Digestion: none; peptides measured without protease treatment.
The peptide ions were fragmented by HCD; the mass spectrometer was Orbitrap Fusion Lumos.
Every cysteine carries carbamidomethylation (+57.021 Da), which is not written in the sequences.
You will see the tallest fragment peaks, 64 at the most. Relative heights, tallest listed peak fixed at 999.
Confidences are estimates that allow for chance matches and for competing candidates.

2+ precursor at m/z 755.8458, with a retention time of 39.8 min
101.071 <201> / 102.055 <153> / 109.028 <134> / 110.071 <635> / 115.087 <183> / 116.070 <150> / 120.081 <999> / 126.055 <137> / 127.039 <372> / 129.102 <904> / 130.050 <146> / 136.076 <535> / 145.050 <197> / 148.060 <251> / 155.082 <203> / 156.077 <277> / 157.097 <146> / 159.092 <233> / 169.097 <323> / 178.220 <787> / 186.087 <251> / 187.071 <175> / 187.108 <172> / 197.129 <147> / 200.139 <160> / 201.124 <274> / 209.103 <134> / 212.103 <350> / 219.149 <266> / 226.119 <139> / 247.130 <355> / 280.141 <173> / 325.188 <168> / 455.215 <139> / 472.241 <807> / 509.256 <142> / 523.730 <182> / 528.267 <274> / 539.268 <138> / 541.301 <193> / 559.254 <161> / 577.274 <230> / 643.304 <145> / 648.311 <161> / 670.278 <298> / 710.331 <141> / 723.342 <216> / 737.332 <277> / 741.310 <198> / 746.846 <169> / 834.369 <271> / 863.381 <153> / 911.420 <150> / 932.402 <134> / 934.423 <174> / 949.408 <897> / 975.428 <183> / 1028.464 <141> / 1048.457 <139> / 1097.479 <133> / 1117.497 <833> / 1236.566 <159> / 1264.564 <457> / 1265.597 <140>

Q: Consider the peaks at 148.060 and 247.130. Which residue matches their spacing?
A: The spacing of 99.070 matches valine (V), whose residue mass is 99.068.

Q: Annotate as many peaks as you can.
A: 148.060 y1; 247.130 y2; 863.381 y8; 934.423 y9; 209.103 b2; 280.141 b3; 577.274 b6; 648.311 b7; 834.369 b9; 949.408 b10; 523.730 b11^2; 1117.497 b12; 559.254 b12^2; 1264.564 b13; 130.050 y1-H2O; 1236.566 a13; 746.846 precursor-H2O^2; 102.055 imm(E); 110.071 imm(H); 120.081 imm(F)

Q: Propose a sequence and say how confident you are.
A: AHAPAEAGEDPAFVE (almost certain, 99%)

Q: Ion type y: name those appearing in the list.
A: y1, y2, y8 and y9.

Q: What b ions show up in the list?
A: b2, b3, b6, b7, b9, b10, b11, b12 and b13.